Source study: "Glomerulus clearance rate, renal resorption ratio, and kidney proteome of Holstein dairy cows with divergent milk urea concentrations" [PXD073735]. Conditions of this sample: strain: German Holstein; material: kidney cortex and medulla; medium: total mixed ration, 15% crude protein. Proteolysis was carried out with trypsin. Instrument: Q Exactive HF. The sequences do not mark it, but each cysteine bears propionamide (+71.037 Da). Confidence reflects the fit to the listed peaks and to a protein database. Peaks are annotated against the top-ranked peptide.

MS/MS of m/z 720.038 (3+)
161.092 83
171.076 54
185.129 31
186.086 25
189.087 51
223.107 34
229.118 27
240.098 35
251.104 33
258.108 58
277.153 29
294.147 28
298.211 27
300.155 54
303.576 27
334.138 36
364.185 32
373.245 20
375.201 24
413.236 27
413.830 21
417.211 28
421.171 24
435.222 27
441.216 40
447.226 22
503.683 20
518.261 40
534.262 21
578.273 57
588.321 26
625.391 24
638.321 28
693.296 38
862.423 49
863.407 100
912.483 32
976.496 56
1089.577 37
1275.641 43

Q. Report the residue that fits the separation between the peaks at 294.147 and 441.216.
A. Spacing 147.069 -> phenylalanine (F), residue mass 147.068.

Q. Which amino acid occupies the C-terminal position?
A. K, lysine.

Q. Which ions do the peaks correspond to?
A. y2 +M[Oxidation]K (294.15); y3 +F (441.22); y4 +H (578.27); y5 +N[Deamidated] (693.30); y7 +GL (863.41); y8 +L (976.50); y9 +I (1089.58); y11 +GE (1275.64); y11^2+ (638.32); b2 +TS (189.09); b2-H2O (171.08); b3-H2O (258.11); b4-H2O (421.17); b5-H2O (534.26); a2 (161.09); internal-LA (185.13); internal-SY-CO (223.11); internal-LN[Deamidated] (229.12); internal-SY (251.10); internal-YL (277.15); internal-LAL (298.21); internal-GEI (300.16); internal-FGE (334.14); internal-SYL (364.19); internal-GEIL (413.24); internal-SYLA (435.22); internal-LFGE (447.23)

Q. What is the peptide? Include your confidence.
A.
1. TSSYLALFGEILGLN[Deamidated]HFM[Oxidation]K (0.98)